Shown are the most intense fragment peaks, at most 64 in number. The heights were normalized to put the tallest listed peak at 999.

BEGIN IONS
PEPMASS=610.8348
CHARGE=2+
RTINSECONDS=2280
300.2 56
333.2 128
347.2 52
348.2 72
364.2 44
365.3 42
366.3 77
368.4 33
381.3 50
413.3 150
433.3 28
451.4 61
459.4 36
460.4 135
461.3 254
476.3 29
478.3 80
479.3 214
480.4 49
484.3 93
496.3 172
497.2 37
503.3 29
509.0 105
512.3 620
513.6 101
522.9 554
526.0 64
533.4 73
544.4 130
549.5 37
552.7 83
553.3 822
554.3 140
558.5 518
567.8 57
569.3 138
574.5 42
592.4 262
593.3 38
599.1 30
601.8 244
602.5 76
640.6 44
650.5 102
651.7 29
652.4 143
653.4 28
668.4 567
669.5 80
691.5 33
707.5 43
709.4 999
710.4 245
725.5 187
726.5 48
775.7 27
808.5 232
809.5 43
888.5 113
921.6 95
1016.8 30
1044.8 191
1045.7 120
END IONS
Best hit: GLELVGVGYRAS (confidence 99%)
PTMs: none; Explained intensity: 79%; Cleavages seen: 9 of 11; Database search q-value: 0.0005; Measured neutral mass: 1219.655 Da; Peptide ends: one end was not made by the enzyme; Order not shown by the fragments: G1-E3
Matched peaks: 709.4 (y7), 553.3 (y5), 512.3 (b5), 668.4 (b7), 522.9 (b10(2+)), 558.5 (b11(2+)), 461.3 (y9(2+)), 710.4 (y7 iso1), 601.8 (precursor-H2O(2+)), 808.5 (y8), 479.3 (y4-NH3), 1044.8 (b10), 725.5 (b8), 496.3 (y4), 413.3 (b4), 652.4 (y6), 554.3 (y5 iso1), 569.3 (b6), 333.2 (y3), 1045.7 (b10 iso1), 888.5 (b9), 650.5 (b7-H2O), 921.6 (y9), 484.3 (a5), 669.5 (b7 iso1), 478.3 (y4-H2O), 300.2 (b3), 480.4 (y4-NH3 iso1), 726.5 (b8 iso1), 707.5 (b8-H2O), 809.5 (y8 iso1), 497.2 (y4 iso1), 653.4 (y6 iso1)

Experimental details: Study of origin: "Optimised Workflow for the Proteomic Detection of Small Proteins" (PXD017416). The sample comes from Bacillus subtilis subsp. subtilis str. 168. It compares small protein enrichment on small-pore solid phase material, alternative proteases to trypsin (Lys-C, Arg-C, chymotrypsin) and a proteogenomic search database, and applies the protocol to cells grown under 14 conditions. Recorded for this sample: strain: 168 trp+; material: cells (intracellular proteins); extract: Lys-C digest; method: LTQ Orbitrap Elite, CID. Peptides were generated by digestion with trypsin. Ions fragmented via CID. Low-resolution MS/MS; allow 0.5 m/z on fragment masses.